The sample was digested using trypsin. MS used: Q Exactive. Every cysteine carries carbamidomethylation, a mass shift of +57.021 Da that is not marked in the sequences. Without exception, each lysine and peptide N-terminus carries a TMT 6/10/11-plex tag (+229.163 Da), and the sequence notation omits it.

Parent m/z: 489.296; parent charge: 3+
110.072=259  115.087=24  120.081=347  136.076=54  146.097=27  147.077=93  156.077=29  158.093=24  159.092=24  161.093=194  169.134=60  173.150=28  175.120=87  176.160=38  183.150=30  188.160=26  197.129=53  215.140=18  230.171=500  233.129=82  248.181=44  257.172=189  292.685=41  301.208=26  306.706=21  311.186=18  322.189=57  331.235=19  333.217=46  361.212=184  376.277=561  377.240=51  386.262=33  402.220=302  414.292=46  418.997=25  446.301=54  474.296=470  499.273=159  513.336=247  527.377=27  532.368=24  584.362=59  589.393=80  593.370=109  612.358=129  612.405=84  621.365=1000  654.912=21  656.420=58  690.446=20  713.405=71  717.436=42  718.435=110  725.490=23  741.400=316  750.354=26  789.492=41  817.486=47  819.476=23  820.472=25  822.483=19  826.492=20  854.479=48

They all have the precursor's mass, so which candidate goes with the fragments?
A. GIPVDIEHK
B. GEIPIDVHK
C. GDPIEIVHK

GDPIEIVHK, listed as C.

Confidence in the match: firm, 99%
Assignments: H immonium 110.072, intact tag 230.171, y2(2+) 257.172, y3(2+) 306.706, y1 376.277, b2 402.220, b3 499.273, y2 513.336, a4 584.362, b4 612.358, y3 612.405, a5 713.405, y4 725.490, b5 741.400, a6 826.492, b6 854.479